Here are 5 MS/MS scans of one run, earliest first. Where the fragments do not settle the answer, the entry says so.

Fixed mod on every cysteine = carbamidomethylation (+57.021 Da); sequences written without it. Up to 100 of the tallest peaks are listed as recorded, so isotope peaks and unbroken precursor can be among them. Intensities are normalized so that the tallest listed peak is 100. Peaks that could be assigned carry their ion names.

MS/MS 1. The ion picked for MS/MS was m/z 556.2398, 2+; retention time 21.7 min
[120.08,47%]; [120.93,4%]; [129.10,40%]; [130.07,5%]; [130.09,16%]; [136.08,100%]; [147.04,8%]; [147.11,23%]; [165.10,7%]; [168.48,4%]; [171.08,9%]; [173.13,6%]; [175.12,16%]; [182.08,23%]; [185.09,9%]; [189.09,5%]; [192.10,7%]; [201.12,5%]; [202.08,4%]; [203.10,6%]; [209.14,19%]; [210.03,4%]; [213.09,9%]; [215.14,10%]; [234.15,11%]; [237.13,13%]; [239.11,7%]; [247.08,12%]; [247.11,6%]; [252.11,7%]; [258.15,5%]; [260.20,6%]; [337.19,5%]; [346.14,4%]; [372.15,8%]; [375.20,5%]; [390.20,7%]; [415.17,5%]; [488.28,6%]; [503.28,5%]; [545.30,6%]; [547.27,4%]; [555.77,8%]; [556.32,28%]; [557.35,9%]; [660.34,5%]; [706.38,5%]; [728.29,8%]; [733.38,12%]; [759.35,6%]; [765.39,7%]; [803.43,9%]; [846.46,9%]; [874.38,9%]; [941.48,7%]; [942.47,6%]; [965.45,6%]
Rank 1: none found

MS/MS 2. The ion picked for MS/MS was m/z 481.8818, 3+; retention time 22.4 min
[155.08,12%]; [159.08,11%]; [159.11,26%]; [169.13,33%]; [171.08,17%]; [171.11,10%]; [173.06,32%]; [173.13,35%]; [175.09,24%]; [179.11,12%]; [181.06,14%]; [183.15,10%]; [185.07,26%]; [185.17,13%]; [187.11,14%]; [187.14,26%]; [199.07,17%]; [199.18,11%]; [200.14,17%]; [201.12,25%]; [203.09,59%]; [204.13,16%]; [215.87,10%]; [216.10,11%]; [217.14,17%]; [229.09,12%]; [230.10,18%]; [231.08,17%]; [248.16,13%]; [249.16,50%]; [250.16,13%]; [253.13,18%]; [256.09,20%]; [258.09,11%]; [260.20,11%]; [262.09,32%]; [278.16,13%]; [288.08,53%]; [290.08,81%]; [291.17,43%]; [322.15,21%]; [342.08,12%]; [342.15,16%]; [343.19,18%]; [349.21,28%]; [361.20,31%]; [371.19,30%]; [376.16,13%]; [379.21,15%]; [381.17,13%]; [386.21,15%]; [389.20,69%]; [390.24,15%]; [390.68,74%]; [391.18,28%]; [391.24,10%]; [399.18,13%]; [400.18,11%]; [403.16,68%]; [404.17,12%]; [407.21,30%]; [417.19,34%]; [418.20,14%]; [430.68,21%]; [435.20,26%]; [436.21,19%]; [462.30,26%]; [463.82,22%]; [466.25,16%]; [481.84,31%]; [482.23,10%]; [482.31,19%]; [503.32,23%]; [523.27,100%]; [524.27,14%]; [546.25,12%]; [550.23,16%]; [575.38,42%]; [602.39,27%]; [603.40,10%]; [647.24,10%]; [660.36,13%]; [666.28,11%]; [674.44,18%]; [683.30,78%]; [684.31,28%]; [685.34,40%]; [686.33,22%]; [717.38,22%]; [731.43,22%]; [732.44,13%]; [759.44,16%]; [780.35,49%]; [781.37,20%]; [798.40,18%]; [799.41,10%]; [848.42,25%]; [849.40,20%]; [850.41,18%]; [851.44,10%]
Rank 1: no confident match

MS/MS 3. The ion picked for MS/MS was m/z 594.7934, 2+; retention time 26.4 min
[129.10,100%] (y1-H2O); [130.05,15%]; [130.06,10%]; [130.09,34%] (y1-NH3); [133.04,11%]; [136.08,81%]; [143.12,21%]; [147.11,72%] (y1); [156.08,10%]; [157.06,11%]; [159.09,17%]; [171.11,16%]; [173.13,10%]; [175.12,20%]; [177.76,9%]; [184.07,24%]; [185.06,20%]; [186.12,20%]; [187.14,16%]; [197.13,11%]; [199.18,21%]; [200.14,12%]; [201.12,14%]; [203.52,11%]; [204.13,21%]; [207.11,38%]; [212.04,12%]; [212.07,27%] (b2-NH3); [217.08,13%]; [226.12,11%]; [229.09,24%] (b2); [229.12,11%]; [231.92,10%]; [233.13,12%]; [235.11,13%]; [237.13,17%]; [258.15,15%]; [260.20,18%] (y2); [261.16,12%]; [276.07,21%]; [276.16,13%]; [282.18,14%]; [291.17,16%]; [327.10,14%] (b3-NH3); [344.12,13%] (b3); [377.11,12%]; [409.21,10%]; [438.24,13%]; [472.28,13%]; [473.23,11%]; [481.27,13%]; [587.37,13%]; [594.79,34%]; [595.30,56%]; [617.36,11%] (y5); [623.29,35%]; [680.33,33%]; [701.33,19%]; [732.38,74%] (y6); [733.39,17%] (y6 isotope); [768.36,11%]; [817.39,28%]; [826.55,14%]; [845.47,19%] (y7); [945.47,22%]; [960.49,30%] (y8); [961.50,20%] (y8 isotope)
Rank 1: NNDIDEDLLK [fairly high]
Molecular formula: C49H81N13O21

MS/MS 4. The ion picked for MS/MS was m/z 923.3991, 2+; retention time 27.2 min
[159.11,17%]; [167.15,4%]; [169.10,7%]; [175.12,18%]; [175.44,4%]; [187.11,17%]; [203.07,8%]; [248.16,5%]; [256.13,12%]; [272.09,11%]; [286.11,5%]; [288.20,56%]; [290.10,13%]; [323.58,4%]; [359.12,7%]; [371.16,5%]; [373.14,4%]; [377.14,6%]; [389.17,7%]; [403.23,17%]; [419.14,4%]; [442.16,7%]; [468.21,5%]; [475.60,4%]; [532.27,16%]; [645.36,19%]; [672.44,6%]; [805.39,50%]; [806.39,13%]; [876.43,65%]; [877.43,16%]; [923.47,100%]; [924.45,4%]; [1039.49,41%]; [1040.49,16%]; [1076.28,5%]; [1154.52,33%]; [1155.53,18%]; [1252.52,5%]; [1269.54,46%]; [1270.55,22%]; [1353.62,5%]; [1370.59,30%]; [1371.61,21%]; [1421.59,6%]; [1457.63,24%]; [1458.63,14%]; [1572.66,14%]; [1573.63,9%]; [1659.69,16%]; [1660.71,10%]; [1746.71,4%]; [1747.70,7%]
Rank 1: no peptide assigned

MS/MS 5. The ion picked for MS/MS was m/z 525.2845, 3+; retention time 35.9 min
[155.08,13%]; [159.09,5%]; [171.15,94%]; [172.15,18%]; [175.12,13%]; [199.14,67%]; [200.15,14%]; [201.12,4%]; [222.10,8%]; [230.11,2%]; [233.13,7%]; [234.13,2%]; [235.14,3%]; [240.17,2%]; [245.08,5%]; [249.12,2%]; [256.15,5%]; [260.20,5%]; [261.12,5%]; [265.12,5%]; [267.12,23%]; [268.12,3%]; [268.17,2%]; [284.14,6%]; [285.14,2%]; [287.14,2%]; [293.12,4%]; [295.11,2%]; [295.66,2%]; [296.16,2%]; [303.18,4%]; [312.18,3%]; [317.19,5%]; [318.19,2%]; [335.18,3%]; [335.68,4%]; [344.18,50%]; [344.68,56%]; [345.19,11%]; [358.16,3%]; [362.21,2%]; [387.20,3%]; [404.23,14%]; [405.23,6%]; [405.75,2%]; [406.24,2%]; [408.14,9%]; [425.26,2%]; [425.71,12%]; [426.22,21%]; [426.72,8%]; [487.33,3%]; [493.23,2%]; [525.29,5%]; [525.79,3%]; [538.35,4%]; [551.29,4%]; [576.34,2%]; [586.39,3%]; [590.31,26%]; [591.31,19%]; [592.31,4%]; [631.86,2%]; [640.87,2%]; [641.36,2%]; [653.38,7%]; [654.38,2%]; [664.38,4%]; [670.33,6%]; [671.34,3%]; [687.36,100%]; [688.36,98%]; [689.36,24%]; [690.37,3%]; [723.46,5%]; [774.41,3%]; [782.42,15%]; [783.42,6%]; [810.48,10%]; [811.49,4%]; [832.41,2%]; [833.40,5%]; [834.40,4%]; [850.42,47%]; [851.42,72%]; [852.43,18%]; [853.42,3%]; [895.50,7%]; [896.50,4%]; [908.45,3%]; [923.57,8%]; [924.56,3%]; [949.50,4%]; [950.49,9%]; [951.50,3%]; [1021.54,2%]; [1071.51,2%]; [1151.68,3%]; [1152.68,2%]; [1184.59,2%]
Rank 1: unknown

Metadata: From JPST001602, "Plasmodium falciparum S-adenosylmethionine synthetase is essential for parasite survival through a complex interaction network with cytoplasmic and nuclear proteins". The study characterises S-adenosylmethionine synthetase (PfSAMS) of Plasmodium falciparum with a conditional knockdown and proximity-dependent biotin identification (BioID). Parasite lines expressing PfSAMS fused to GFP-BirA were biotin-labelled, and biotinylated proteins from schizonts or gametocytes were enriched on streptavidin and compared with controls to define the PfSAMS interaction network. Conditions of this sample: organism: Plasmodium falciparum; strain: NF54; extract: streptavidin pull-down of biotinylated proteins; method: nanoLC-MS/MS Orbitrap Exploris 480 DDA positive mode. Proteins were proteolysed with trypsin. The experiment used HCD for fragmentation.